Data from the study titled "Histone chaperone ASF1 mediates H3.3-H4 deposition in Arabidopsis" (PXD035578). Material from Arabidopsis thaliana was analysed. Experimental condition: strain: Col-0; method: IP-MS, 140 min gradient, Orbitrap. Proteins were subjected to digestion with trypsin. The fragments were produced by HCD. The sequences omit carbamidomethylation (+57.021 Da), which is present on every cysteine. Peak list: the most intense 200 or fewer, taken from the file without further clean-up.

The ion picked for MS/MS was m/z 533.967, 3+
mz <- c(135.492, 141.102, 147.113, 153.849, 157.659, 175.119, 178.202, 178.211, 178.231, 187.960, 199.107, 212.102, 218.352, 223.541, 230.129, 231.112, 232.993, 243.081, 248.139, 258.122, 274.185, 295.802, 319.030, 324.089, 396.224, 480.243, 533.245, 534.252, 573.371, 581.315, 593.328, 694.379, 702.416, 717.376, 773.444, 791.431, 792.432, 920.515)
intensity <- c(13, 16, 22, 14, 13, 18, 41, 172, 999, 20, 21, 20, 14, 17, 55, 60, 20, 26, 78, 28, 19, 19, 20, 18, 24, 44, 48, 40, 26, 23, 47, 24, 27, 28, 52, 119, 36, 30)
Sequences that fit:
- GKSPPNVFAEVTVVR (high)
Chemical formula: C72H118N20O21 | Theoretical neutral mass: 1598.8780 Da | Share of listed intensity explained: 8% | Bond coverage: 7 of 14 | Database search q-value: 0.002 | Observed mass: 1598.879 Da | Specificity: one end was not made by the enzyme
Peak labels: 175.119 = y1 | 274.185 = y2 | 573.371 = y5 | 581.315 = b6 | 702.416 = y6 | 773.444 = y7 | 920.515 = y8